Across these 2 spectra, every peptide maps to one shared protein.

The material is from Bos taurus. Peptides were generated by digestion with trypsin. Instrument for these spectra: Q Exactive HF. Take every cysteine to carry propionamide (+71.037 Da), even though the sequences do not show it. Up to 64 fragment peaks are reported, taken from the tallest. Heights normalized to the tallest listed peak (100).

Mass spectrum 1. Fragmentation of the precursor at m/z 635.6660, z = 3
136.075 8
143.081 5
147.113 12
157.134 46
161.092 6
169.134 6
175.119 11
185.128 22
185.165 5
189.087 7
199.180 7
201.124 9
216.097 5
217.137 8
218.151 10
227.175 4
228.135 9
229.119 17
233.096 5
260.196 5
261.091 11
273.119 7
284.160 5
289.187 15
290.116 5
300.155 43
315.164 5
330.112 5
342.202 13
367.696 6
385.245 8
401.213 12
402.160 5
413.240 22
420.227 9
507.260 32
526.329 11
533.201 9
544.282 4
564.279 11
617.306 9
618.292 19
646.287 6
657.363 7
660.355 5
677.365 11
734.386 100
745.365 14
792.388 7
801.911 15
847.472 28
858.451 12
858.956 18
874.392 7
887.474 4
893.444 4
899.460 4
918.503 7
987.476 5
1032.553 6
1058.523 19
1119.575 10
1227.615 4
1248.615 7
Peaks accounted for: internal-AA (143.081), y(1) (147.113), a(2) (157.134), b(2) (185.128), internal-LL-28 (199.180), y(2)-17 (201.124), internal-QS (216.097), y(2) (218.151), internal-LL (227.175), internal-VQ (228.135), internal-LD (229.119), internal-ME-28 (233.096), internal-ME (261.091), internal-SNA (273.119), y(3) (289.187), internal-SMA (290.116), b(3) (300.155), internal-VQS (315.164), internal-LDL (342.202), y(7)(2+) (367.696), a(4) (385.245), internal-ESNA (402.160), b(4) (413.240), y(4) (420.227), y(5) (507.260), b(5) (526.329), y(6)-18 (617.306), y(6)-17 (618.292), b(6) (657.363), y(7) (734.386), y(8) (847.472), y(9) (918.503), b(9) (987.476), y(10) (1032.553), b(10) (1058.523), y(11) (1119.575), y(12) (1248.615)
Matches:
1. ALDLLMESNAIVQSMAAK, almost certain

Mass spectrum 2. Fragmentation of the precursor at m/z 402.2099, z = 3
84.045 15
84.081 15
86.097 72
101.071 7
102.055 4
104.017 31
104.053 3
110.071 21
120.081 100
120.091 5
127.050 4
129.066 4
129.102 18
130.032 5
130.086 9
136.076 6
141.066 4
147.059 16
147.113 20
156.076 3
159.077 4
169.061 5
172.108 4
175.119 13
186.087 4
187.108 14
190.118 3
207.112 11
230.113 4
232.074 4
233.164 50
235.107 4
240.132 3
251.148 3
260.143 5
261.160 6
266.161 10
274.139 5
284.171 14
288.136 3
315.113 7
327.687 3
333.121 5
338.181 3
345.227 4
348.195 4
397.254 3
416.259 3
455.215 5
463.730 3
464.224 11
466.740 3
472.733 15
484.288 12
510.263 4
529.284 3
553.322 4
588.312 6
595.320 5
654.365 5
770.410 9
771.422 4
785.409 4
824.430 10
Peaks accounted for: imm. Q-17 (84.045), imm. K-17 (84.081), imm. L/I (86.097), imm. Q (101.071), imm. H (110.071), imm. F (120.081), y(1)-18 (129.102), y(1)-17 (130.086), internal-GT-18 (141.066), y(1) (147.113), internal-GT (159.077), internal-TQ (230.113), internal-CG (232.074), a(2) (233.164), internal-IH (251.148), internal-IC-28 (260.143), b(2) (261.160), y(2)-18 (266.161), y(2) (284.171), internal-IC (288.136), internal-CGT-18 (315.113), internal-CGT (333.121), internal-SIH (338.181), y(6)-18(2+) (348.195), y(3) (397.254), y(8)-18(2+) (463.730), y(8)-17(2+) (464.224), y(8)(2+) (472.733), y(4) (484.288), y(5)-17 (595.320), y(7) (770.410)
Matches:
1. FICGTQSIHK, almost certain

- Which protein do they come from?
  2-amino-3-ketobutyrate coenzyme A ligase, mitochondrial (GCAT, Q0P5L8).

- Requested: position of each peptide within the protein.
  FICGTQSIHK (104-113), ALDLLMESNAIVQSMAAK (309-326).

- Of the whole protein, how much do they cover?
  That is 28 of 419 residues, so 7%.